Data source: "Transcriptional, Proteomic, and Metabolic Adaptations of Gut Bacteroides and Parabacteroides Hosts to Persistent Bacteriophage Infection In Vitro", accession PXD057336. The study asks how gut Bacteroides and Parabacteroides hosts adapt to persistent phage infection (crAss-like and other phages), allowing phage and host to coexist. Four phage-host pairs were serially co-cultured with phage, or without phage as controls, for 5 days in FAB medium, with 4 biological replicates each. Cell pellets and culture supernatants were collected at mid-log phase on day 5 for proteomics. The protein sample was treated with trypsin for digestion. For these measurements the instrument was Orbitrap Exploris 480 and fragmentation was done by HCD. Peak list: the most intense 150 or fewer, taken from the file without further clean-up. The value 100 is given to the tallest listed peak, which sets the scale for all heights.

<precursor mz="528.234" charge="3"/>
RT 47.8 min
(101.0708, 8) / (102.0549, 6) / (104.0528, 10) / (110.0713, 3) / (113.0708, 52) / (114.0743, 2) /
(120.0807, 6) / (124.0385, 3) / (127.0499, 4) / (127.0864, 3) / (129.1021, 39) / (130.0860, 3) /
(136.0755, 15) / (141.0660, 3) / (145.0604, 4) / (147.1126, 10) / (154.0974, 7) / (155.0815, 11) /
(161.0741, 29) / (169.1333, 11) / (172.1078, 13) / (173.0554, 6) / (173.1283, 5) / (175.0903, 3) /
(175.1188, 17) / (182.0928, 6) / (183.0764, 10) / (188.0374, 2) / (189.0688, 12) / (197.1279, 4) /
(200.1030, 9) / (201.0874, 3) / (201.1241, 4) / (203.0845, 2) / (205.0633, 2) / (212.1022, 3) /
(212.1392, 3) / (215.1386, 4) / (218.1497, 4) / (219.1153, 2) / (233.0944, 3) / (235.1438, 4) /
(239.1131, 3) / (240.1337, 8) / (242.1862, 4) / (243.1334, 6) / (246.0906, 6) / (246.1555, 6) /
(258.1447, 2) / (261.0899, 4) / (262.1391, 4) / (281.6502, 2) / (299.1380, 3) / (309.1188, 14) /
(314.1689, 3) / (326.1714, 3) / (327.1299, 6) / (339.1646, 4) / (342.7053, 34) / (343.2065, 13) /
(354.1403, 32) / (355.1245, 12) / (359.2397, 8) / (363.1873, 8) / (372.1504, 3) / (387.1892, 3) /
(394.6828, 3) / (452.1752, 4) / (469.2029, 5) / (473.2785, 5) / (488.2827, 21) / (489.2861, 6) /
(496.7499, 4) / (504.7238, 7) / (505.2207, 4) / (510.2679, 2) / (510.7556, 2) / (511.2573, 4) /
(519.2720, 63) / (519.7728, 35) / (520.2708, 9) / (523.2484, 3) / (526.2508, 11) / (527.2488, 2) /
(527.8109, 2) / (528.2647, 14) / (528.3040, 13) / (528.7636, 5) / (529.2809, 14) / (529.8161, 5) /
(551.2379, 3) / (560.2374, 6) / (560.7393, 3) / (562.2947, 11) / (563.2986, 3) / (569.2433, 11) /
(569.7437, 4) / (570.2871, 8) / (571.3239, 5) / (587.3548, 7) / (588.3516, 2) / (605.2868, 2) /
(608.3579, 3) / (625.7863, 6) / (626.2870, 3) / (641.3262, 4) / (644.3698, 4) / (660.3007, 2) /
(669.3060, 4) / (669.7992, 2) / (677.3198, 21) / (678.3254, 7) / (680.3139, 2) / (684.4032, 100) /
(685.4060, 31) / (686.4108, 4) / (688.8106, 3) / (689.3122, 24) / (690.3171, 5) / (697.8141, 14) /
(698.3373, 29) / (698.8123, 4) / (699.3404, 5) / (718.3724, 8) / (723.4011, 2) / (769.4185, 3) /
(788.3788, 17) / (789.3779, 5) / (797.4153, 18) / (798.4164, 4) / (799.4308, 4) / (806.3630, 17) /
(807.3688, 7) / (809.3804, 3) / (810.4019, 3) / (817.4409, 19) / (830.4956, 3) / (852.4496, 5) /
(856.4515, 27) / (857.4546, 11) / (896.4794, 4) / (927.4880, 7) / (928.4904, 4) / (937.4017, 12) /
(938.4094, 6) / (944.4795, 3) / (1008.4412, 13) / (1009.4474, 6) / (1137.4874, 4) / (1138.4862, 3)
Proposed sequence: GMGSLEAMEN[+0.9840]GSKDR, probability 0.99
Modified residues: deamidation on N10
Calculated mass: 1581.6763 Da
Matched intensity: 21%
Cleavages seen: 10 of 14
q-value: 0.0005
Order not fixed by the main ion series: G1-M2, G11-D14
Matched peaks:
m/z 102.05: E immonium
m/z 104.05: M immonium
m/z 161.07: a2
m/z 175.12: y1
m/z 189.07: b2
m/z 240.13: internal GSL-H2O
m/z 246.09: b3
m/z 258.14: internal GSL
m/z 281.65: y5²⁺
m/z 314.17: internal LEA
m/z 339.16: y6²⁺
m/z 387.19: internal GSLE
m/z 394.68: y7-H2O²⁺
m/z 469.20: y8²⁺
m/z 504.72: y9²⁺
m/z 505.22: y9²⁺ M+1
m/z 560.24: y10-H2O²⁺
m/z 560.74: y10-H2O²⁺ M+1
m/z 562.29: y5
m/z 563.30: y5 M+1
m/z 569.24: y10²⁺
m/z 569.74: y10²⁺ M+1
m/z 625.79: y11²⁺
m/z 626.29: y11²⁺ M+1
m/z 660.30: y6-NH3
m/z 669.31: y12²⁺
m/z 677.32: y6
m/z 678.33: y6 M+1
m/z 688.81: y13-H2O²⁺
m/z 697.81: y13²⁺
m/z 806.36: y7
m/z 807.37: y7 M+1
m/z 937.40: y8
m/z 938.41: y8 M+1
m/z 1008.44: y9
m/z 1009.45: y9 M+1
m/z 1137.49: y10
m/z 1138.49: y10 M+1